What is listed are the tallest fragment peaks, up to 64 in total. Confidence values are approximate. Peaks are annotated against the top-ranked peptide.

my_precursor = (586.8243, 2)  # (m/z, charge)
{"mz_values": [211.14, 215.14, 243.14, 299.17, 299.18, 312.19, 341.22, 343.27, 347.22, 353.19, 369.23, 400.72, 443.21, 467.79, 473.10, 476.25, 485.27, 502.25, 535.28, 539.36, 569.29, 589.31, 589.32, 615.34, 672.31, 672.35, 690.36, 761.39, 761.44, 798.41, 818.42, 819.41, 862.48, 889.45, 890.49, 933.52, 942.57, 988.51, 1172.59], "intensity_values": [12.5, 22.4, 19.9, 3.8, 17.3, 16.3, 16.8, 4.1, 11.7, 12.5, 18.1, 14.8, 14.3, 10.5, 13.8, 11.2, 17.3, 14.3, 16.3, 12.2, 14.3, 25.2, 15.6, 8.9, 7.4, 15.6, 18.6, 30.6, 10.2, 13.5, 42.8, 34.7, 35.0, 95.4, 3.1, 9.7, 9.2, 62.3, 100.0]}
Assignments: 589.31 is y5; 690.36 is y6 +T; 761.39 is y7 +A; 818.42 is y8 +G; 889.45 is y9 +A; 988.51 is y10 +V; 672.35 is y6-H2O; 443.21 is internal WGQA
ID: AIVAGATWGQAK - confident, 99%
PTMs: none
Chemical formula: C53H85N15O15
Calculated mass: 1171.6350 Da
Precursor mass error: -0.8 ppm
Intensity explained: 37%
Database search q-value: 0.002
Species: Caulobacter vibrioides
Precursor neutral mass: 1171.634 Da
Termini: one end was not made by the enzyme
Order taken from the database: A1-I2, W8-K12

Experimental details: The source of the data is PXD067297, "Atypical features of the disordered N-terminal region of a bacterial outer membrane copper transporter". organism=Caulobacter vibrioides NA1000. Recorded for this sample: strain: NA1000; medium: PYE. The protein sample was treated with trypsin for digestion. Instrument: timsTOF Pro.